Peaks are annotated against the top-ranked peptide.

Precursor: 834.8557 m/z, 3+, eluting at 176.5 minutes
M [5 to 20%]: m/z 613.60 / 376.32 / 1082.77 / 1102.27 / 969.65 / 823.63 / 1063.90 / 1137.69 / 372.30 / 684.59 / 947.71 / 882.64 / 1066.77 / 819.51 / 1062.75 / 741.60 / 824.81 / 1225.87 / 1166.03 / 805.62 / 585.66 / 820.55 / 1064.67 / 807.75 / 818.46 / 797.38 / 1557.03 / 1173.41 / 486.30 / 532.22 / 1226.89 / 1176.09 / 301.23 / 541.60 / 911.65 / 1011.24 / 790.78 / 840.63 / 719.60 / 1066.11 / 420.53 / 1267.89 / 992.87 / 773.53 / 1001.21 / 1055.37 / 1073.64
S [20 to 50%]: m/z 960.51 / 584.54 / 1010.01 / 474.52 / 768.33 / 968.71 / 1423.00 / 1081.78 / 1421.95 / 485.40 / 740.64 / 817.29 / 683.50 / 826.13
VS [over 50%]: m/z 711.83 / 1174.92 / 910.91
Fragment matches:
* 376.32 = y1 +K(tmt)
* 947.71 = y4 +ITK(tmt)
* 474.52 = y4(2+)
* 1062.75 = y5 +D
* 1225.87 = y6 +Y
* 613.60 = y6(2+)
* 1421.95 = y8 +PV
* 768.33 = y9(2+) +L
* 910.91 = y12(2+) +GVE
* 960.51 = y13(2+) +V
* 1010.01 = y14(2+) +V
* 1066.11 = y15(2+) +I
* 301.23 = b1 +(tmt)-A
* 372.30 = b2 +A
* 485.40 = b3 +I
* 584.54 = b4 +V
* 683.50 = b5 +V
* 740.64 = b6 +G
* 420.53 = b7(2+) +V
* 968.71 = b8 +E
* 1081.78 = b9 +L
* 541.60 = b9(2+)
* 823.63 = y10-18(2+)
* 826.13 = b14-18(2+)
* 1055.37 = b16-18(2+)
* 486.30 = b3 13C
* 585.66 = b4 13C
* 684.59 = b5 13C
* 741.60 = b6 13C
* 969.65 = b8 13C
* 1082.77 = b9 13C
* 1226.89 = y6 13C
Match: (tmt)-AAIVVGVELPVYDITK(tmt)K(tmt) 99%
PTMs: a TMT 6/10/11-plex tag on the N-terminus, a TMT 6/10/11-plex tag on K16 and a TMT 6/10/11-plex tag on K17
Chemical formula: C109[13C]12H203N22[15N]3O30
Calculated monoisotopic mass: 2501.5441 Da
Precursor error: +0.5 ppm
Bonds covered: 13 of 16
Observed mass: 2501.545 Da
Order not fixed by the main ion series: P10-V11, I14-K16

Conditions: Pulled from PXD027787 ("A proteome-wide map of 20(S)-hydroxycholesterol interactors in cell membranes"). The sample is from Mus musculus. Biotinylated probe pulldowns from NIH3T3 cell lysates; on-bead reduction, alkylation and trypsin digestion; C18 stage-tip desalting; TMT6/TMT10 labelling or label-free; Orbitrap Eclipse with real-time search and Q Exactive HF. The sample: strain: NIH3T3; material: cell lysate; extract: biotinylated 20(S)-hydroxycholesterol probe pulldown; method: TMT10plex labelling, real-time search. Peptides were produced with trypsin as the protease. The peptide ions were fragmented by CID. Low-resolution MS/MS; allow 0.5 m/z on fragment masses.